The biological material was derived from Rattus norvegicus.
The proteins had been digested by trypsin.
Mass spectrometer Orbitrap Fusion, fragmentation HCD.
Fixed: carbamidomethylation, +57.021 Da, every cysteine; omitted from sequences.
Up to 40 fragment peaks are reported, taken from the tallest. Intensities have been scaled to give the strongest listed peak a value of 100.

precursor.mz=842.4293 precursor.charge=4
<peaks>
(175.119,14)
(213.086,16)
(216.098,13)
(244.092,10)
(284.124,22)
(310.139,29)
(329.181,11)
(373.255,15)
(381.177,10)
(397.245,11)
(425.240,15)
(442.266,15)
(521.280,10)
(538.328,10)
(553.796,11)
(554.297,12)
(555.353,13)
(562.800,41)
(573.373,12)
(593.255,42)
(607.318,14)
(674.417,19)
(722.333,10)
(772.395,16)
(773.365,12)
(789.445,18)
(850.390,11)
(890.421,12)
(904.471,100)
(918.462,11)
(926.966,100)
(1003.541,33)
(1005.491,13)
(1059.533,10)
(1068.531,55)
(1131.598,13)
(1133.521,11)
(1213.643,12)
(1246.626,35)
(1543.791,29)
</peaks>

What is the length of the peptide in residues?
The peptide is 32 residues long.

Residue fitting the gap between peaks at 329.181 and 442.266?
Delta = 113.085; match: leucine or isoleucine (L/I) (residue mass 113.084).

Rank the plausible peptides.
  QSLILSTSQTTAPDAPPDPTVDQVDDTSIVVR 99%

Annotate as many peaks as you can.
[(175.12, "y1"), (213.09, "int(PD)"), (216.10, "b2"), (244.09, "int(DQ)"), (284.12, "int(APD)"), (310.14, "int(PPD)"), (329.18, "b3"), (373.26, "y3"), (381.18, "int(PDAP)"), (425.24, "b4-NH3"), (442.27, "b4"), (555.35, "b5"), (573.37, "y5"), (593.26, "int(PDAPPD)"), (674.42, "y6"), (772.40, "y14^2+"), (789.45, "y7"), (904.47, "y8"), (918.46, "y17-NH3^2+"), (926.97, "y17^2+"), (1003.54, "y9"), (1068.53, "y20^2+"), (1131.60, "y10"), (1213.64, "b12-H2O"), (1246.63, "y11"), (1543.79, "y14")]

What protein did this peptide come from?
Fibronectin (Fn1, P04937), residues 798 to 829.

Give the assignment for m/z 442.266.
mz=442.266; ion=b4; description=the first 4 residues (QSLI), charge 1+